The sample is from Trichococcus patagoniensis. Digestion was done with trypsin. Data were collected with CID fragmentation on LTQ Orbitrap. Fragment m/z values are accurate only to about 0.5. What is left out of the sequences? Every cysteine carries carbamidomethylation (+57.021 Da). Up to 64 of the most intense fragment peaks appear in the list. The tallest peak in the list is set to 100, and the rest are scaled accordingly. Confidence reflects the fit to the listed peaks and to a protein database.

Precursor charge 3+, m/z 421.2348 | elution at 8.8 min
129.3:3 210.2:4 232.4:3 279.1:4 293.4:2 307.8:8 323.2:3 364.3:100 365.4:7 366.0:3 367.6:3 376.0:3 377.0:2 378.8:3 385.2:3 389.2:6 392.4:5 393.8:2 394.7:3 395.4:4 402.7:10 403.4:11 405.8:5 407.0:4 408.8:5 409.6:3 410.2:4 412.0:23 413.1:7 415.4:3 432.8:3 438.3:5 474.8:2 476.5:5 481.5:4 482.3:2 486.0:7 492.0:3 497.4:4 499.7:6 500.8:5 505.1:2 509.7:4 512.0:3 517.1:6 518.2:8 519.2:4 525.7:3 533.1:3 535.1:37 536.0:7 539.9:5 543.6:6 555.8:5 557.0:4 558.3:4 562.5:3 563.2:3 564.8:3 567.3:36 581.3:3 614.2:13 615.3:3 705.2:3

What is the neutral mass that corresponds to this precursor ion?
1260.683 Da [(m/z − 1.00728) × 3].

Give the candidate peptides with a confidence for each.
KYQDIGAKNPK
Confidence: near certain, 99%

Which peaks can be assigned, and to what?
- y7++, 364.3
- b4-NH3, 518.2
- b4-NH3 isotope, 519.2
- b4, 535.1
- b4 isotope, 536.0
- y10++, 567.3
- y6, 614.2
- y6 isotope, 615.3
- b6, 705.2

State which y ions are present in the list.
y6, y7 and y10.

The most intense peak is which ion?
It is y7++ at m/z 364.3: the last 7 residues (IGAKNPK), charge 2+.

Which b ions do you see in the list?
b4 and b6.

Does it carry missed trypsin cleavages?
The peptide has 2, after K1 and K8.